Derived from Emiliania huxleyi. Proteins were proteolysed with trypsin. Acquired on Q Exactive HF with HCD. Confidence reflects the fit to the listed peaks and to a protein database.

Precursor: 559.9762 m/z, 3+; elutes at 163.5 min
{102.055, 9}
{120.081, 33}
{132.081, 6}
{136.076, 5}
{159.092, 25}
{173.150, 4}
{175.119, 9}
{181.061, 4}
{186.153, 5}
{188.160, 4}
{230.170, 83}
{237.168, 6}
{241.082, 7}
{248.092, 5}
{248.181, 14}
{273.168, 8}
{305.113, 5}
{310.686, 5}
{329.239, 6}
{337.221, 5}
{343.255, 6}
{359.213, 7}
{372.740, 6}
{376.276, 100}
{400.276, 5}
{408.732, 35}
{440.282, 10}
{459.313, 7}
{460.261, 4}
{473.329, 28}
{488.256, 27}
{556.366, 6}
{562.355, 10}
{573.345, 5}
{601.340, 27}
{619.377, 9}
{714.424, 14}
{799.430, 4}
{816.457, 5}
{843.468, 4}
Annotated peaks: 376.276 y(1) +K(tmt) | 562.355 y(2) +W | 619.377 y(3) +G | 359.213 b(1) +(tmt)-E | 488.256 b(2) +E | 601.340 b(3) +L | 714.424 b(4) +L | 843.468 b(5) +E | 273.168 y(2)-NH3²⁺ | 460.261 a(2) | 573.345 a(3) | 102.055 imm E | 159.092 imm W | 230.170 whole tag
Best match: (tmt)-EELLEESGWK(tmt)
ID confidence: near certain, 99%
PTMs: a TMT 6/10/11-plex tag on the N-terminus and a TMT 6/10/11-plex tag on K10
Chemical formula: C70[13C]8H122N14[15N]2O24
Calculated mass: 1676.9027 Da
Error: +2.4 ppm
Bonds covered: 8 of 9
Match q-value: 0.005
Measured neutral mass: 1676.907 Da